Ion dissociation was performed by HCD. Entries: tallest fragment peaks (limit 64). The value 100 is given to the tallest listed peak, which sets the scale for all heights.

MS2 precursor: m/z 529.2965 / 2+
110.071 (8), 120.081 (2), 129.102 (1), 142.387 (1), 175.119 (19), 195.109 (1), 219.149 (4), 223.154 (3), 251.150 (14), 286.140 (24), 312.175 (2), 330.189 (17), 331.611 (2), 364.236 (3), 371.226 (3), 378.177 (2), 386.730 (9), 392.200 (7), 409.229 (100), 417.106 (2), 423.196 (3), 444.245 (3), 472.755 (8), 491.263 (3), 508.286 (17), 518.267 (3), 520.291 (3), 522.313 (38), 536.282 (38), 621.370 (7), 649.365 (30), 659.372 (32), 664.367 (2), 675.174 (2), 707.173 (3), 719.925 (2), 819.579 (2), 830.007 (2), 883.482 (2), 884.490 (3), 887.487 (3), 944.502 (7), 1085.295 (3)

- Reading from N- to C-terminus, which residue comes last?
  The residue is arginine (R).

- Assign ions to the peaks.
  175.119 is y1 +R | 312.175 is y2 +H | 409.229 is y3 +P | 522.313 is y4 +I | 659.372 is y5 +H | 330.189 is y5^2+ | 386.730 is y6^2+ +L | 887.487 is y7 +D | 444.245 is y7^2+ | 944.502 is y8 +G | 472.755 is y8^2+ | 286.140 is b3 +LGD | 536.282 is b5 +LH | 649.365 is b6 +I | 883.482 is b8 +PH | 392.200 is y3-NH3 | 518.267 is b5-H2O | 508.286 is a5 | 621.370 is a6 | 520.291 is precursor-H2O^2+ | 223.154 is internal-LH-CO | 251.150 is internal-LH | 364.236 is internal-LHI | 423.196 is internal-GDLH | 110.071 is Imm-H

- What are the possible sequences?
  LGDLHIPHR (confidence 99%)